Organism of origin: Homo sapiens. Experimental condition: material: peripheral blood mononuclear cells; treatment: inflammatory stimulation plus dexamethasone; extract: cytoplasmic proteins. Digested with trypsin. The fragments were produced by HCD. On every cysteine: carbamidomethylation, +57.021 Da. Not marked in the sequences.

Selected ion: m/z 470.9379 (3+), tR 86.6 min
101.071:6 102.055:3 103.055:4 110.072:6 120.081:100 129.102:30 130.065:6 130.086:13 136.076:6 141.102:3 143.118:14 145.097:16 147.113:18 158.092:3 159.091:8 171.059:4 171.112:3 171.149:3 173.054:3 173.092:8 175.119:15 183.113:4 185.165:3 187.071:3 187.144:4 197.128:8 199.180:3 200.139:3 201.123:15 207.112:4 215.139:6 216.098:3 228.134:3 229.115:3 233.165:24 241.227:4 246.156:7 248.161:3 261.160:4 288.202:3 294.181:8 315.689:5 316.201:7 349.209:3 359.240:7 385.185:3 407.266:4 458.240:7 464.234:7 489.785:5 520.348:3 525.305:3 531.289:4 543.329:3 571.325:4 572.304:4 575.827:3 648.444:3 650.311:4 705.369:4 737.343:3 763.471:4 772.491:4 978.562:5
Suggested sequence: FLTASQDKILFK
Probability correct: 0.99
Chemical formula: C67H107N15O18
Precursor mass error: +0.0 ppm
From protein: Mixed lineage kinase domain-like protein (MLKL, Q8NB16)
Position in protein: 88-99
Protein's organism: Homo sapiens
Annotated peaks:
* 101.071 = immonium Q
* 120.081 = immonium F
* 129.102 = y(1)-H2O
* 130.086 = y(1)-NH3
* 145.097 = internal TA-CO
* 147.113 = y(1)
* 173.092 = internal TA
* 187.144 = internal LT-CO
* 197.128 = internal LT-H2O
* 215.139 = internal LT
* 216.098 = internal SQ
* 233.165 = a(2)
* 261.160 = b(2)
* 294.181 = y(2)
* 407.266 = y(3)
* 489.785 = y(8)^2
* 520.348 = y(4)
* 525.305 = y(9)^2
* 575.827 = y(10)^2
* 648.444 = y(5)
* 763.471 = y(6)
* 978.562 = y(8)